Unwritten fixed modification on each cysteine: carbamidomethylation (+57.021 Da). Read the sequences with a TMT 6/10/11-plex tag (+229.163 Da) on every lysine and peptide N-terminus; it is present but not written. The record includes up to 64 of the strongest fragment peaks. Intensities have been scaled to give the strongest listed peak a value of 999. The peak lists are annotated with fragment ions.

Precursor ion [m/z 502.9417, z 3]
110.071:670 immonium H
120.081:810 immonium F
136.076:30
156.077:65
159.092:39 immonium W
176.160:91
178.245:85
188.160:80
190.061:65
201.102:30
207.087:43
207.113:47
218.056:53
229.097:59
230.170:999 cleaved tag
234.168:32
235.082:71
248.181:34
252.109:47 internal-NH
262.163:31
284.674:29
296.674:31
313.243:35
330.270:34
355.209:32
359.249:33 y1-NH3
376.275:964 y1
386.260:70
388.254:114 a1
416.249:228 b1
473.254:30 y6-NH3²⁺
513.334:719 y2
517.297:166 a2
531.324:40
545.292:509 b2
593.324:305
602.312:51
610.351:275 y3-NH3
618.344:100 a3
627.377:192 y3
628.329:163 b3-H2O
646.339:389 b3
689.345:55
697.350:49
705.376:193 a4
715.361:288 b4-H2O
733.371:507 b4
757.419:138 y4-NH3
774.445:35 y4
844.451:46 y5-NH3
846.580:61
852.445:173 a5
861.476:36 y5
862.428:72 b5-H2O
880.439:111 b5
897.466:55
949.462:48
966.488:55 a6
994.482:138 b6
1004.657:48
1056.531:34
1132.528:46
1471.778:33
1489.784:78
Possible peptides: {"WETSFNHK": "secure, 99%"}
Molecular formula: C64[13C]8H105N15[15N]2O18; Calculated monoisotopic mass: 1505.8033 Da; Intensity explained: 81%; Organism: Homo sapiens; Observed mass: 1505.803 Da; Order not shown by the fragments: none

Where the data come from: The sample material stems from Homo sapiens. The sample: material: secretome (cell culture supernatant). The proteins were cleaved with trypsin. Source instrument: Q Exactive.